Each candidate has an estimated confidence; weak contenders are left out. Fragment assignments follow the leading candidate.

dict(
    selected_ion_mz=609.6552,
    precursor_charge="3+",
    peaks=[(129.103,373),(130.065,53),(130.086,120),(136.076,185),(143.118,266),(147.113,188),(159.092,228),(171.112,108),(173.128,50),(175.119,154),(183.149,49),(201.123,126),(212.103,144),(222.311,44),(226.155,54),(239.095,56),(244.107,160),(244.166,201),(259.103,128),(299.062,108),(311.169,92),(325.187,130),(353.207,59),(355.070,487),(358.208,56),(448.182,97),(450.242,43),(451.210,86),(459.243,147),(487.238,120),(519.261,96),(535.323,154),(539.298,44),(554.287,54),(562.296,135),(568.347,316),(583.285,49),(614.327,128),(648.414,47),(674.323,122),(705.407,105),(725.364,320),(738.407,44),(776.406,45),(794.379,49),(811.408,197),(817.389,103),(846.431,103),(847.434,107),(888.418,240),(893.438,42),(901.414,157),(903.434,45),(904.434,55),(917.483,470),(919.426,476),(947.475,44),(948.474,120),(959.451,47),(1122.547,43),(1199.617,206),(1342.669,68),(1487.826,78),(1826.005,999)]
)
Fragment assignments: 147.113 is y(1) +K | 244.166 is y(2) +P | 358.208 is y(3) +N | 568.347 is y(5) +PI | 705.407 is y(6) +H | 353.207 is y(6)^2+ | 917.483 is y(8) +PD | 459.243 is y(8)^2+ | 614.327 is y(11)^2+ +PNV | 1342.669 is y(12) +D | 244.107 is b(2) +WG | 811.408 is b(7) | 1122.547 is b(10) +VPD | 129.103 is y(1)-H2O | 130.086 is y(1)-NH3 | 226.155 is y(2)-H2O | 450.242 is y(8)-H2O^2+ | 583.285 is b(5)-NH3 | 794.379 is b(7)-NH3 | 893.438 is b(8)-NH3 | 311.169 is int PNV | 325.187 is int PIN | 674.323 is int PDHPIN | 159.092 is Imm-W
Match: WGIKDPNVPDHPINPK [near certain, 99%]
Bond coverage: 10 of 15
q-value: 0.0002
Source protein: 3-hydroxy-3-methylglutaryl coenzyme A reductase (SMACR_01392, A0A8S8ZVW0)
Location: 387-402
Measured neutral mass: 1825.944 Da

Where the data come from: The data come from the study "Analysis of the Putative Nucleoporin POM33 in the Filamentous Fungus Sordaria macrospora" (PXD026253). The sample was prepared from Sordaria macrospora. Protease used: trypsin. Acquired on Q Exactive HF. Peaks come from MaxQuant's processed lists, in which most multiply charged fragments are given as 1+.